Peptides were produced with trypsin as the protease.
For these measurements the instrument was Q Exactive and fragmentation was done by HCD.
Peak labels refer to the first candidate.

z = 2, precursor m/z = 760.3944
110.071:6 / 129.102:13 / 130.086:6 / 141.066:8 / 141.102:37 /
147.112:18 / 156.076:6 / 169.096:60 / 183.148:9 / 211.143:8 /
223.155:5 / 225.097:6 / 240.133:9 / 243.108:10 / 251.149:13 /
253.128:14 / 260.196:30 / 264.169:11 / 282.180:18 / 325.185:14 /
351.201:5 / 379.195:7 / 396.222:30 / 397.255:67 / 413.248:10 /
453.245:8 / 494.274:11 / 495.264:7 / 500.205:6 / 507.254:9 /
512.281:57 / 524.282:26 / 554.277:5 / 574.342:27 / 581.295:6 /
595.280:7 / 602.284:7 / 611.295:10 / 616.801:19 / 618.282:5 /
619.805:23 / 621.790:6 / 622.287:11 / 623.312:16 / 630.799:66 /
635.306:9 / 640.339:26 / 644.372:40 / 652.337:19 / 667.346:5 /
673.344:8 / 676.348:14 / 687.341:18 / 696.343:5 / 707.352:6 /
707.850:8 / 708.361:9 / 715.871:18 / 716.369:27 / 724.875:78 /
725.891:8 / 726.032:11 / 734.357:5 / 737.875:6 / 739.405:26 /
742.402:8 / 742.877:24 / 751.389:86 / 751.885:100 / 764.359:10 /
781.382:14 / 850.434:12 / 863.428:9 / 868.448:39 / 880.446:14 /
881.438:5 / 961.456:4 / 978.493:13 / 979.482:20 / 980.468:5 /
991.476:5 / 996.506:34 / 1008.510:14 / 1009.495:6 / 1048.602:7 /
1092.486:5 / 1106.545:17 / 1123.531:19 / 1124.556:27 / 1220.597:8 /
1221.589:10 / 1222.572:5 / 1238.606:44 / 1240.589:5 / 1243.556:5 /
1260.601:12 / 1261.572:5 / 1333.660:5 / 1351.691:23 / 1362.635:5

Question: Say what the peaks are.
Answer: 147.112 is y1, 260.196 is y2, 397.255 is y3, 512.281 is y4, 640.339 is y5, 739.405 is y6, 868.448 is y7, 996.506 is y8, 1124.556 is y9, 1238.606 is y10, 619.805 is y10^2+, 1351.691 is y11, 676.348 is y11^2+, 724.875 is y12^2+, 169.096 is b2, 282.180 is b3, 396.222 is b4, 524.282 is b5, 652.337 is b6, 781.382 is b7, 880.446 is b8, 1008.510 is b9, 1123.531 is b10, 1260.601 is b11, 630.799 is b11^2+, 687.341 is b12^2+, 129.102 is y1-18, 130.086 is y1-17, 623.312 is y5-17, 850.434 is y7-18, 978.493 is y8-18, 979.482 is y8-17, 1106.545 is y9-18, 554.277 is y9-17^2+, 1220.597 is y10-18, 1221.589 is y10-17, 611.295 is y10-17^2+, 667.346 is y11-18^2+, 715.871 is y12-18^2+, 716.369 is y12-17^2+, 264.169 is b3-18, 379.195 is b4-17, 507.254 is b5-17, 635.306 is b6-17, 764.359 is b7-17, 863.428 is b8-17, 991.476 is b9-17, 1243.556 is b11-17, 621.790 is b11-18^2+, 622.287 is b11-17^2+, 141.102 is a2, 751.389 is prec-18^2+, 751.885 is prec-17^2+, 183.148 is int PL-28, 211.143 is int PL, 223.155 is int HI-28, 243.108 is int NQ, 251.149 is int HI, 325.185 is int PLN, 453.245 is int PLNQ, 500.205 is int NQQE, 110.071 is immonium H

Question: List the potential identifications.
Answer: APLNQQEVQN[Deamidated]HIK
Confidence: 0.99

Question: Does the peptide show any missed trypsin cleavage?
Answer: None present.